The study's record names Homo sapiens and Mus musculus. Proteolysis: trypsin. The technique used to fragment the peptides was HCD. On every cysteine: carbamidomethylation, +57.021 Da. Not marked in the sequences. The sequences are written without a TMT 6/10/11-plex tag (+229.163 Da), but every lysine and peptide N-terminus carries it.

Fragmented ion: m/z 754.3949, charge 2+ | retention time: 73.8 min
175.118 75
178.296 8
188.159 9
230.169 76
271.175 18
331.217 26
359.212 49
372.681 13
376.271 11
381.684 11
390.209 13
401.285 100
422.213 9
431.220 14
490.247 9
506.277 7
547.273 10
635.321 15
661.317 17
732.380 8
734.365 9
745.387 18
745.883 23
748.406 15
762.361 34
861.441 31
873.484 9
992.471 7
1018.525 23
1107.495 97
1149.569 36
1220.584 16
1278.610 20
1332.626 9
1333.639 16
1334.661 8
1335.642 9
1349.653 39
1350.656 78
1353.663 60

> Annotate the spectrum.
- 175.118: y1
- 401.285: y3
- 1018.525: y9
- 1149.569: y10
- 359.212: b1
- 490.247: b2
- 547.273: b3
- 661.317: b4
- 762.361: b5
- 861.441: b6
- 992.471: b7
- 1107.495: b8
- 1220.584: b9
- 271.175: y2-NH3
- 331.217: a1
- 734.365: a5
- 745.387: p-H2O^2
- 745.883: p-NH3^2
- 230.169: whole tag

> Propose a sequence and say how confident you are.
EMGNTVMDIIR
Estimated probability: 99%